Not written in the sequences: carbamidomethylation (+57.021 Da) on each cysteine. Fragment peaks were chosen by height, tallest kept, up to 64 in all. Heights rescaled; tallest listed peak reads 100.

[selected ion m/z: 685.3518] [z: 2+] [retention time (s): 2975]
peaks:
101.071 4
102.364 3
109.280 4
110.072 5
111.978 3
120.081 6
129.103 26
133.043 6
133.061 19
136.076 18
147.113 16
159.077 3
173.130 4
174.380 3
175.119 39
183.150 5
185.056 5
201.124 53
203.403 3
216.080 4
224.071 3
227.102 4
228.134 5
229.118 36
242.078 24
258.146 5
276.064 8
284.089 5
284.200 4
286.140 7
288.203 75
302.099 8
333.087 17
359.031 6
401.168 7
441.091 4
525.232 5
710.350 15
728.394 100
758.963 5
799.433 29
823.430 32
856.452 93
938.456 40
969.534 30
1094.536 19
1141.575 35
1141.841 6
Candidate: VEGDLGAPEVDIR, 99%
Calculated monoisotopic mass: 1368.6885 Da | Error: +0.4 ppm | Intensity explained: 61% | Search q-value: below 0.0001 | Precursor neutral mass: 1368.689 Da
Peaks accounted for: 175.119: y1 | 288.203: y2 | 728.394: y6 | 799.433: y7 | 856.452: y8 | 969.534: y9 | 1141.575: y11 | 229.118: b2 | 286.140: b3 | 401.168: b4 | 201.124: a2 | 258.146: a3 | 227.102: int. PE | 284.089: int. EGD-H2O | 302.099: int. EGD
Another precursor seems to contribute: DCGVDLGSEVYR/2 at m/z 685.31, with 276.064: b2 | 333.087: b3 | 710.350: y6 | 823.430: y7 | 938.456: y8

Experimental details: Species sampled: Ovis aries. Recorded for this sample: material: primary lymphatic muscle cells (cultured); medium: DMEM high glucose with 10% fetal bovine serum; pooling: cells pooled from three sheep by leg of origin. The sample was digested using trypsin. Acquisition instrument: Q Exactive.